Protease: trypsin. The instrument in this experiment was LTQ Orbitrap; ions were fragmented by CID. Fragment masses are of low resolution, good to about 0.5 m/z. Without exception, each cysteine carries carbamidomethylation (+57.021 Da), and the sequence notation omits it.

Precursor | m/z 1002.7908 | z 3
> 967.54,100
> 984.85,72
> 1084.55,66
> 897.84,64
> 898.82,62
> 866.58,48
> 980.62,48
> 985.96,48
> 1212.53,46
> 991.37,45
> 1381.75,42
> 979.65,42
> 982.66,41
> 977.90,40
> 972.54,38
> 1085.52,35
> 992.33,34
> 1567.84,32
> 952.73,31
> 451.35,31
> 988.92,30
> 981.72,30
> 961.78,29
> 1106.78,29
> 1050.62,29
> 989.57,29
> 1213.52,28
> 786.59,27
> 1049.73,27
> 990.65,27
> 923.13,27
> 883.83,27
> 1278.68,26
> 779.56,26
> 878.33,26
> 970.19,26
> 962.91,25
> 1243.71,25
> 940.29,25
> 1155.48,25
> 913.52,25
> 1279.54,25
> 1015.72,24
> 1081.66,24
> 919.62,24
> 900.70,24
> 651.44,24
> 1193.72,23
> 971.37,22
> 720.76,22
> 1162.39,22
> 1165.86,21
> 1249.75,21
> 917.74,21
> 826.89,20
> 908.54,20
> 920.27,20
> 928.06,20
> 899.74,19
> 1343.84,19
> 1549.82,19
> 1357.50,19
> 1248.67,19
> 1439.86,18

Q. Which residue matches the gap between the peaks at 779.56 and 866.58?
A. They sit 87.02 apart, and that matches serine (S) (residue mass 87.03).

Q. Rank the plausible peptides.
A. YLTDQSSLASDAESVNLQSMSQEAFER, 99%

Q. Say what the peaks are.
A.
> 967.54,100 unassigned
> 984.85,72 unassigned
> 1084.55,66 y(9)
> 897.84,64 b(17)^2
> 898.82,62 unassigned
> 866.58,48 y(7)
> 980.62,48 unassigned
> 985.96,48 unassigned
> 1212.53,46 y(10)
> 991.37,45 unassigned
> 1381.75,42 b(13)
> 979.65,42 b(9)
> 982.66,41 unassigned
> 977.90,40 unassigned
> 972.54,38 unassigned
> 1085.52,35 y(9) isotope
> 992.33,34 unassigned
> 1567.84,32 b(15)
> 952.73,31 unassigned
> 451.35,31 y(3)
> 988.92,30 unassigned
> 981.72,30 unassigned
> 961.78,29 unassigned
> 1106.78,29 y(20)^2
> 1050.62,29 unassigned
> 989.57,29 unassigned
> 1213.52,28 y(10) isotope
> 786.59,27 unassigned
> 1049.73,27 unassigned
> 990.65,27 unassigned
> 923.13,27 unassigned
> 883.83,27 unassigned
> 1278.68,26 b(24)^2
> 779.56,26 y(6)
> 878.33,26 y(15)^2
> 970.19,26 unassigned
> 962.91,25 unassigned
> 1243.71,25 unassigned
> 940.29,25 unassigned
> 1155.48,25 unassigned
> 913.52,25 y(16)^2
> 1279.54,25 unassigned
> 1015.72,24 unassigned
> 1081.66,24 unassigned
> 919.62,24 unassigned
> 900.70,24 unassigned
> 651.44,24 y(5)
> 1193.72,23 y(22)^2
> 971.37,22 unassigned
> 720.76,22 unassigned
> 1162.39,22 unassigned
> 1165.86,21 unassigned
> 1249.75,21 unassigned
> 917.74,21 unassigned
> 826.89,20 unassigned
> 908.54,20 b(8)
> 920.27,20 unassigned
> 928.06,20 unassigned
> 899.74,19 unassigned
> 1343.84,19 unassigned
> 1549.82,19 b(15)-18
> 1357.50,19 unassigned
> 1248.67,19 y(23)-18^2
> 1439.86,18 y(12)

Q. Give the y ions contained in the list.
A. y3, y5, y6, y7, y9, y10, y12, y15, y16, y20 and y22.